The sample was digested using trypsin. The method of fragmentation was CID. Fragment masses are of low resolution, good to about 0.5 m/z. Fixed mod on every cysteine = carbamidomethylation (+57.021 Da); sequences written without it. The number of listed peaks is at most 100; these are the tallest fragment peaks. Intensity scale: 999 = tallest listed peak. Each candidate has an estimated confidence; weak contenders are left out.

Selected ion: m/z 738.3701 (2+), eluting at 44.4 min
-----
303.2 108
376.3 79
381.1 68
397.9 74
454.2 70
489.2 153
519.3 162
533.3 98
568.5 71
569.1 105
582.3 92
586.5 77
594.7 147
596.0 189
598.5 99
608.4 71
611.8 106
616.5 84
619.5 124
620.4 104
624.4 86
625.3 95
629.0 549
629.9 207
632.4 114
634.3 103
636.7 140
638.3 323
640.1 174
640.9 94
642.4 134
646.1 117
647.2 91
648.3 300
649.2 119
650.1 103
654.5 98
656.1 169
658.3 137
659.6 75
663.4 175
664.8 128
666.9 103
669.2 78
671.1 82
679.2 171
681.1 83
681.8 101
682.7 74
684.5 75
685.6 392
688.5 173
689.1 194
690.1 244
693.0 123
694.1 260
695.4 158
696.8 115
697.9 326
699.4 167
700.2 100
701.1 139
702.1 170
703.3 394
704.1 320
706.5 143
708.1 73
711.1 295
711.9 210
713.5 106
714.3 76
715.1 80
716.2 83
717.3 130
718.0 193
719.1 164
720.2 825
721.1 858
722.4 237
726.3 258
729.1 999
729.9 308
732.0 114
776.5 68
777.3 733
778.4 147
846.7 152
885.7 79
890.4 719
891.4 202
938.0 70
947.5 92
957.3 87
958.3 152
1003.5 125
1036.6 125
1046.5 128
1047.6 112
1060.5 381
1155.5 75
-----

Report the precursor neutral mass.
Using (m/z − 1.00728) × 2, the mass is 1474.726 Da.

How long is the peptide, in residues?
14 residues in total.

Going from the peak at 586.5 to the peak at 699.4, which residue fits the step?
With a residue mass of 113.1, leucine or isoleucine (L/I) matches the gap of 112.9.

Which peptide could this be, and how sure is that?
{"LSSQGLIEESEGAR": "almost certain, 99%"}

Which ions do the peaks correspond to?
303.2 y3, 519.3 y5, 568.5 b6-H2O, 569.1 b6-NH3, 586.5 b6, 638.3 y12++, 648.3 y6, 649.2 y6 isotope, 699.4 b7, 729.1 p-H2O++, 777.3 y7, 778.4 y7 isotope, 890.4 y8, 891.4 y8 isotope, 957.3 b9, 1003.5 y9, 1060.5 y10, 1155.5 b11-H2O